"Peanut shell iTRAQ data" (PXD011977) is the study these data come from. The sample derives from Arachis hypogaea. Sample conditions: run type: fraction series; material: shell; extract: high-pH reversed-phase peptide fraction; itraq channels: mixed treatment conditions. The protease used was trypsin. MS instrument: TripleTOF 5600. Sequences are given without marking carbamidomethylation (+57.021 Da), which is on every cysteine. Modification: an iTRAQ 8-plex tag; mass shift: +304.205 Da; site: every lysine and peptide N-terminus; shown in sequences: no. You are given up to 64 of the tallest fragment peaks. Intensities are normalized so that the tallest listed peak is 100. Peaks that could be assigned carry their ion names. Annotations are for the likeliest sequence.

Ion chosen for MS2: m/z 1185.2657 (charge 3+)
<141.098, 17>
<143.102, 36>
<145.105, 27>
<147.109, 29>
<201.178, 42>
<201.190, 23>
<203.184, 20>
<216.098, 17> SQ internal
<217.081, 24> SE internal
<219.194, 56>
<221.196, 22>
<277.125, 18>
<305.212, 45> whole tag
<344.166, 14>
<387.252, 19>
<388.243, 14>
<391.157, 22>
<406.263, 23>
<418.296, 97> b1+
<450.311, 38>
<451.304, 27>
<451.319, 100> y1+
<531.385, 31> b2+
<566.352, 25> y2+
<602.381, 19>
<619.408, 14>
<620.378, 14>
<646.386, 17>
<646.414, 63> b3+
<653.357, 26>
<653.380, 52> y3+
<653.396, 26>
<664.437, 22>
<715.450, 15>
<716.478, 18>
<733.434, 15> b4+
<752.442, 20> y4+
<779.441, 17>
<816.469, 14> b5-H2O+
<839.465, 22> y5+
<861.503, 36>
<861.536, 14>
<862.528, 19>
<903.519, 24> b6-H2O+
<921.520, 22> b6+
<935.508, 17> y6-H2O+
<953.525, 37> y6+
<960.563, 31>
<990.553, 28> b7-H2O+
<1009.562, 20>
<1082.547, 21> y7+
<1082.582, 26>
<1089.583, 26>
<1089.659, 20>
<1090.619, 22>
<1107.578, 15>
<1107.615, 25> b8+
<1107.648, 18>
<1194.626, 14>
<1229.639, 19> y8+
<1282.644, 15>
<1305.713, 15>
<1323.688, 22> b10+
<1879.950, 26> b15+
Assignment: ILDSTSSVSESQQNVQTSEFENSVSDK (confidence 0.99)
Formula: C134[13C]14H241N39[15N]2O59
Calculated monoisotopic mass: 3552.7529 Da
Error: +6.3 ppm
Matched intensity: 45%
Bond coverage: 16 of 26
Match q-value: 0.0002
Order taken from the database: T5-S6, S7-V8, S9-E10, S11-V15, Q16-E19